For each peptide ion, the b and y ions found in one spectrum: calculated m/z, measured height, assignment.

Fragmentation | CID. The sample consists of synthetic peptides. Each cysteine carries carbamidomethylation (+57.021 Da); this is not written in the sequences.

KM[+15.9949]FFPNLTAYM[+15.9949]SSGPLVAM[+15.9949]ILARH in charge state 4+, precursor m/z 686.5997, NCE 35
203.799 0.1% [y(5)+++]
212.107 1.4% [b(3)++]
252.811 0.6% [y(6)+++]
276.138 2.0% [b(2)]
312.178 4.4% [y(2)]
334.167 1.0% [b(5)++]
347.208 1.3% [y(9)+++]
378.713 0.5% [y(6)++]
383.215 6.3% [y(3)]
391.189 4.1% [b(6)++]
398.566 3.6% [y(11)+++]
414.231 1.1% [y(7)++]
423.206 4.0% [b(3)]
447.731 10.3% [b(7)++]
456.587 5.5% [y(13)+++]
496.299 7.4% [y(4)]
498.255 19.9% [b(8)++]
505.599 7.4% [y(14)+++]
533.773 20.2% [b(9)++]
559.953 45.5% [y(15)+++]
570.274 21.4% [b(4)]
583.632 26.7% [y(16)+++]
597.345 27.7% [y(11)++]
615.305 30.5% [b(10)++]
617.315 33.5% [y(17)+++]
640.861 33.5% [y(12)++]
667.327 43.2% [b(5)]
725.375 20.5% [y(20)+++]
732.339 12.0% [b(12)++]
756.419 8.3% [y(6)]
757.895 65.7% [y(14)++]
774.398 5.0% [y(21)+++]
775.855 9.1% [b(13)++]
781.370 19.8% [b(6)]
804.365 6.6% [b(14)++]
823.420 16.3% [y(22)+++]
827.456 8.2% [y(7)]
839.426 100.0% [y(15)++]
852.892 4.5% [b(15)++]
863.441 9.0% [b(23)+++]
872.432 9.2% [y(23)+++]
874.945 34.5% [y(16)++]
894.454 15.1% [b(7)]
909.434 4.5% [b(16)++]
925.469 33.1% [y(17)++]
926.524 11.0% [y(8)]
982.011 5.9% [y(18)++]
994.486 1.4% [b(18)++]
995.502 7.1% [b(8)]
1039.032 2.3% [y(19)++]
1039.608 1.9% [y(9)]
1066.539 9.1% [b(9)]
1068.004 6.3% [b(19)++]
1087.558 1.1% [y(20)++]
1124.546 1.8% [b(20)++]
1136.661 0.7% [y(10)]
1193.682 0.6% [y(11)]
1216.607 3.8% [b(22)++]
1229.602 1.9% [b(10)]
1234.627 1.3% [y(22)++]
1376.638 0.2% [b(11)]

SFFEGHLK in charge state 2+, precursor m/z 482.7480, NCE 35
147.113 3.1% [y(1)]
235.108 19.5% [b(2)]
260.197 4.8% [y(2)]
292.164 0.6% [y(5)++]
353.153 2.0% [b(6)++]
365.698 25.3% [y(6)++]
382.176 8.9% [b(3)]
397.256 5.0% [y(3)]
439.232 15.8% [y(7)++]
454.277 20.9% [y(4)]
511.219 2.8% [b(4)]
583.320 21.7% [y(5)]
705.299 6.5% [b(6)]
730.388 100.0% [y(6)]
818.383 9.6% [b(7)]
877.457 2.0% [y(7)]

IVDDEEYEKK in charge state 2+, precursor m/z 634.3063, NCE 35
213.160 11.0% [b(2)]
275.208 11.4% [y(2)]
328.187 5.7% [b(3)]
404.250 3.7% [y(3)]
413.203 2.0% [y(6)++]
443.214 8.2% [b(4)]
470.717 7.3% [y(7)++]
528.230 57.6% [y(8)++]
561.253 0.2% [b(9)++]
567.314 10.9% [y(4)]
572.256 2.4% [b(5)]
577.764 45.8% [y(9)++]
696.356 11.7% [y(5)]
701.299 4.0% [b(6)]
825.399 21.2% [y(6)]
864.362 2.6% [b(7)]
940.426 19.0% [y(7)]
993.405 12.1% [b(8)]
1055.453 100.0% [y(8)]
1121.500 3.2% [b(9)]
1154.521 7.4% [y(9)]

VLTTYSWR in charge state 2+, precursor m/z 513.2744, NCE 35
175.119 1.4% [y(1)]
213.160 23.3% [b(2)]
306.150 0.1% [y(4)++]
314.207 5.9% [b(3)]
356.674 0.3% [y(5)++]
361.198 4.2% [y(2)]
407.198 10.5% [y(6)++]
415.255 2.8% [b(4)]
448.230 14.3% [y(3)]
463.740 1.5% [y(7)++]
578.318 6.1% [b(5)]
611.294 14.9% [y(4)]
665.350 2.1% [b(6)]
712.341 17.2% [y(5)]
813.389 100.0% [y(6)]
851.430 1.0% [b(7)]
926.473 2.5% [y(7)]

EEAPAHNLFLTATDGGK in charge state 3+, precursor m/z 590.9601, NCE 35
204.134 0.4% [y(2)]
239.119 0.1% [y(5)++]
259.092 2.0% [b(2)]
261.156 4.8% [y(3)]
318.143 0.4% [b(6)++]
325.161 15.6% [y(7)++]
330.130 1.7% [b(3)]
375.164 0.5% [b(7)++]
376.183 7.0% [y(4)]
381.703 19.7% [y(8)++]
427.182 0.1% [b(4)]
431.706 2.9% [b(8)++]
455.237 6.5% [y(9)++]
477.230 38.2% [y(5)]
498.219 1.4% [b(5)]
505.241 19.8% [b(9)++]
548.267 54.9% [y(6)]
561.783 24.7% [b(10)++]
568.801 2.8% [y(11)++]
612.306 5.1% [b(11)++]
635.278 0.7% [b(6)]
637.330 1.8% [y(12)++]
647.825 6.0% [b(12)++]
649.315 100.0% [y(7)]
672.849 1.8% [y(13)++]
698.349 2.0% [b(13)++]
721.375 23.0% [y(14)++]
749.321 0.6% [b(7)]
755.862 2.3% [b(14)++]
756.894 22.2% [y(15)++]
762.399 56.6% [y(8)]
812.884 0.3% [b(16)++]
862.405 2.0% [b(8)]
909.468 10.2% [y(9)]
1009.474 3.5% [b(9)]
1022.552 0.4% [y(10)]
1122.558 1.3% [b(10)]
1136.595 0.3% [y(11)]

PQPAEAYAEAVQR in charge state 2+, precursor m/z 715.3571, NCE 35
226.119 14.7% [b(2)]
303.178 1.4% [y(2)]
323.171 0.2% [b(3)]
337.185 0.1% [y(6)++]
394.208 1.3% [b(4)]
402.246 1.5% [y(3)]
454.235 0.1% [y(8)++]
473.283 4.9% [y(4)]
518.757 0.1% [y(9)++]
523.251 3.2% [b(5)]
554.275 0.1% [y(10)++]
594.288 4.3% [b(6)]
602.801 27.8% [y(11)++]
666.831 1.9% [y(12)++]
673.363 7.0% [y(6)]
757.352 2.5% [b(7)]
828.389 2.0% [b(8)]
836.426 9.2% [y(7)]
907.463 10.9% [y(8)]
957.431 3.0% [b(9)]
1028.468 1.4% [b(10)]
1036.506 6.0% [y(9)]
1107.543 1.9% [y(10)]
1127.537 1.5% [b(11)]
1204.596 100.0% [y(11)]
1255.595 1.5% [b(12)]
1332.654 0.2% [y(12)]

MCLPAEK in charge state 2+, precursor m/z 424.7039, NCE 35
147.113 3.4% [y(1)]
222.626 0.2% [y(4)++]
276.155 2.1% [y(2)]
279.168 0.1% [y(5)++]
292.078 45.5% [b(2)]
347.193 1.6% [y(3)]
359.184 8.4% [y(6)++]
405.162 14.9% [b(3)]
444.245 40.6% [y(4)]
502.215 0.5% [b(4)]
557.329 100.0% [y(5)]
573.252 1.2% [b(5)]
702.295 4.6% [b(6)]
717.360 51.3% [y(6)]

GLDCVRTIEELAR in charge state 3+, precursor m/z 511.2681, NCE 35
171.113 4.4% [b(2)]
175.119 1.2% [y(1)]
246.156 2.7% [y(2)]
286.140 2.5% [b(3)]
309.166 1.1% [y(5)++]
351.174 2.2% [b(6)++]
359.240 3.4% [y(3)]
365.708 1.1% [y(6)++]
401.697 2.0% [b(7)++]
416.232 1.3% [y(7)++]
446.170 1.9% [b(4)]
458.239 14.9% [b(8)++]
488.283 6.3% [y(4)]
494.283 9.3% [y(8)++]
522.761 2.5% [b(9)++]
543.817 6.0% [y(9)++]
545.239 2.9% [b(5)]
587.282 3.5% [b(10)++]
617.325 26.0% [y(5)]
623.832 14.7% [y(10)++]
643.824 3.2% [b(11)++]
679.343 0.8% [b(12)++]
681.346 100.0% [y(11)++]
701.340 2.1% [b(6)]
730.409 1.0% [y(6)]
737.888 0.1% [y(12)++]
802.388 2.3% [b(7)]
831.457 2.2% [y(7)]
915.472 1.6% [b(8)]
1044.514 0.3% [b(9)]
1173.557 0.2% [b(10)]

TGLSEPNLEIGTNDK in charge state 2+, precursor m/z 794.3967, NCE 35
262.140 0.2% [y(2)]
272.160 1.4% [b(3)]
359.193 1.6% [b(4)]
376.183 1.4% [y(3)]
477.230 1.6% [y(4)]
488.235 12.0% [b(5)]
502.256 0.1% [y(9)++]
534.252 19.4% [y(5)]
550.783 6.8% [y(10)++]
585.288 0.2% [b(6)]
615.304 0.9% [y(11)++]
647.336 13.1% [y(6)]
658.820 2.5% [y(12)++]
699.331 1.1% [b(7)]
715.362 4.6% [y(13)++]
743.873 0.9% [y(14)++]
776.378 12.6% [y(7)]
812.415 2.4% [b(8)]
889.463 2.4% [y(8)]
941.457 6.3% [b(9)]
1003.505 1.9% [y(9)]
1054.542 10.8% [b(10)]
1100.558 100.0% [y(10)]
1111.563 1.1% [b(11)]
1212.611 1.8% [b(12)]
1229.601 9.9% [y(11)]
1316.633 12.9% [y(12)]
1326.654 0.8% [b(13)]
1429.717 0.4% [y(13)]
1441.681 0.9% [b(14)]

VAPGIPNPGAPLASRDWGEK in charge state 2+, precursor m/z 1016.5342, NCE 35
325.187 1.9% [b(4)]
333.177 1.3% [y(3)]
438.271 9.2% [b(5)]
519.256 21.6% [y(4)]
535.324 0.8% [b(6)]
579.799 0.5% [y(10)++]
634.283 1.5% [y(5)]
649.367 3.4% [b(7)]
692.354 15.8% [y(13)++]
746.420 0.6% [b(8)]
749.376 2.0% [y(14)++]
790.384 1.4% [y(6)]
797.902 100.0% [y(15)++]
803.441 1.1% [b(9)]
850.449 0.8% [b(17)++]
874.478 6.0% [b(10)]
877.416 4.4% [y(7)]
882.955 1.9% [y(17)++]
948.453 2.7% [y(8)]
971.531 0.6% [b(11)]
1061.537 0.5% [y(9)]
1084.615 1.2% [b(12)]
1155.652 1.8% [b(13)]
1158.590 23.7% [y(10)]
1229.627 3.4% [y(11)]
1242.684 0.4% [b(14)]
1286.649 2.6% [y(12)]
1383.702 19.4% [y(13)]
1398.785 1.5% [b(15)]
1497.745 1.7% [y(14)]
1513.812 14.9% [b(16)]
1594.797 48.4% [y(15)]
1699.891 1.2% [b(17)]
1707.881 0.5% [y(16)]
1756.913 0.4% [b(18)]
1764.903 1.1% [y(17)]
1885.956 0.2% [b(19)]
1932.993 0.1% [y(19)]

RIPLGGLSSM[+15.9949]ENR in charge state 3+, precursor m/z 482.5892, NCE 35
145.085 0.1% [y(2)++]
175.119 5.9% [y(1)]
184.126 0.8% [b(3)++]
269.179 3.1% [b(5)++]
270.192 6.0% [b(2)]
283.124 4.9% [y(4)++]
289.162 16.8% [y(2)]
297.690 13.4% [b(6)++]
326.640 24.8% [y(5)++]
354.232 89.0% [b(7)++]
367.245 1.5% [b(3)]
370.156 86.7% [y(6)++]
397.748 100.0% [b(8)++]
418.204 44.0% [y(3)]
426.698 9.1% [y(7)++]
441.264 14.2% [b(9)++]
455.208 28.7% [y(8)++]
480.329 1.5% [b(4)]
514.781 21.3% [b(10)++]
537.351 10.3% [b(5)]
540.261 0.5% [y(10)++]
565.240 30.1% [y(4)]
579.303 25.7% [b(11)++]
588.788 3.3% [y(11)++]
594.372 87.8% [b(6)]
636.324 25.9% [b(12)++]
645.330 1.1% [y(12)++]
652.272 51.6% [y(5)]
707.456 67.5% [b(7)]
739.304 69.0% [y(6)]
794.488 12.9% [b(8)]
852.388 1.3% [y(7)]
881.520 1.4% [b(9)]
909.409 0.4% [y(8)]
966.431 0.5% [y(9)]
1028.556 0.1% [b(10)]

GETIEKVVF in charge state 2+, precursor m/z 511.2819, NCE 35
166.086 33.0% [y(1)]
187.071 4.9% [b(2)]
265.155 25.3% [y(2)]
288.119 3.7% [b(3)]
311.184 0.4% [y(5)++]
364.223 1.7% [y(3)]
367.726 0.3% [y(6)++]
379.208 2.6% [b(7)++]
401.203 5.1% [b(4)]
418.250 15.1% [y(7)++]
428.742 38.1% [b(8)++]
482.771 0.3% [y(8)++]
492.318 4.9% [y(4)]
530.246 2.4% [b(5)]
621.361 16.1% [y(5)]
658.341 3.4% [b(6)]
734.445 7.3% [y(6)]
757.409 44.7% [b(7)]
835.492 11.1% [y(7)]
856.477 100.0% [b(8)]